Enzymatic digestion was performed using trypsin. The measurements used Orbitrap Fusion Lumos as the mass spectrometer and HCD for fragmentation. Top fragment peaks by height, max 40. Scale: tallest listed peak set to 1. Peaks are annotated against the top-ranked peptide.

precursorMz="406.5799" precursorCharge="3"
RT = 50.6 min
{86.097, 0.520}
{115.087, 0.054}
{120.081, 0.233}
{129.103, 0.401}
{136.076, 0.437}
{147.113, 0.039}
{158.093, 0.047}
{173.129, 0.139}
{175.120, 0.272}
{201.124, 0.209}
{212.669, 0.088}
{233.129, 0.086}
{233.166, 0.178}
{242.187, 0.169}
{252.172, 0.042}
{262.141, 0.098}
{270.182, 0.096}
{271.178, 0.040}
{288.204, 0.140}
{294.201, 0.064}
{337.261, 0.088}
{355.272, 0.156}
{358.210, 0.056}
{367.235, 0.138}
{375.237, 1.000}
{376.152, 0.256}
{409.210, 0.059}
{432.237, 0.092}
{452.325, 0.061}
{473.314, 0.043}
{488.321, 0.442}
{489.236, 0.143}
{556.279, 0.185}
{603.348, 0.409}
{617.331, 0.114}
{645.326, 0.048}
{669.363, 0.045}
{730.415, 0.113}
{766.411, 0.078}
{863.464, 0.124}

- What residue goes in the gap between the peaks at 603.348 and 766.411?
  They sit 163.063 apart, and that matches tyrosine (Y) (residue mass 163.063).

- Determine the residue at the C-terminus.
  Arginine (R)

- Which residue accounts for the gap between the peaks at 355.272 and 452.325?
  For a gap of 97.053, the match is proline (P), with residue mass 97.053.

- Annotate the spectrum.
  86.097 imm(L/I) | 136.076 imm(Y) | 158.093 y1-NH3+ | 173.129 int IS-CO | 175.120 y1+ | 201.124 int IS | 242.187 b2+ | 271.178 y2-NH3+ | 288.204 y2+ | 337.261 b3-H2O+ | 355.272 b3+ | 358.210 y3-NH3+ | 375.237 y3+ | 376.152 int PYD | 432.237 y7++ | 452.325 b4+ | 488.321 y4+ | 489.236 int LPYD | 603.348 y5+ | 730.415 b6+ | 766.411 y6+ | 863.464 y7+

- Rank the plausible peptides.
  1. LKLPYDISIR (0.99)

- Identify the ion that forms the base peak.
  At m/z 375.237 the ion is y3+, which denotes the last 3 residues (SIR), charge 1+.

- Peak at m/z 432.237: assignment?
  Assignment for m/z 432.237: y7++, i.e. the last 7 residues (PYDISIR), charge 2+.

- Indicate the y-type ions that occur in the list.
  y1, y2, y3, y4, y5, y6 and y7.

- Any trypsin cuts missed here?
  1 altogether: after K2.